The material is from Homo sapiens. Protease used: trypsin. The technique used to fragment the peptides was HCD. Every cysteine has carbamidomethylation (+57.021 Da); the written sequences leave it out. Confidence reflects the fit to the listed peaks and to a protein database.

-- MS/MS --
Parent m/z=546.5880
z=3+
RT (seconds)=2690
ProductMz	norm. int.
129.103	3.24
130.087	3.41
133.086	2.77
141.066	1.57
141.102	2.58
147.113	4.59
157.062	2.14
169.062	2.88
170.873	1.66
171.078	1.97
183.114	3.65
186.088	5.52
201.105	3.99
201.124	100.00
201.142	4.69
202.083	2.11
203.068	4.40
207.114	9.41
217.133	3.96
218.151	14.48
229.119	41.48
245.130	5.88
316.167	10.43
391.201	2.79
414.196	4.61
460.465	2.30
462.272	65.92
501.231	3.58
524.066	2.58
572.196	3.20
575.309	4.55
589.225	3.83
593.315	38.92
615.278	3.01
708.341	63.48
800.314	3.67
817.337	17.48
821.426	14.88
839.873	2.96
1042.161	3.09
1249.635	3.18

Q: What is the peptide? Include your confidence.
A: DLGQSNSDLDMPFAK
Confidence: 99%
Runners-up: none found

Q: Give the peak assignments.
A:
201.124	a2
462.272	y4
708.341	y6
229.119	b2
593.315	y5
817.337	b8
821.426	y7
218.151	y2
316.167	internal PFA
245.130	internal PF
186.088	internal GQ
414.196	b4
147.113	y1
203.068	internal SD
217.133	internal PF-CO
800.314	b8-NH3
183.114	y3++
501.231	b5
130.087	y1-NH3
129.103	y1-H2O
615.278	b6
202.083	internal SN

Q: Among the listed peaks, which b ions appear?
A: b2, b4, b5, b6 and b8.

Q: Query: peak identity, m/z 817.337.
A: Ion b8 is the peak at m/z 817.337: the first 8 residues (DLGQSNSD), charge 1+.

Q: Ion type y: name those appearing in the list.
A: y1, y2, y3, y4, y5, y6 and y7.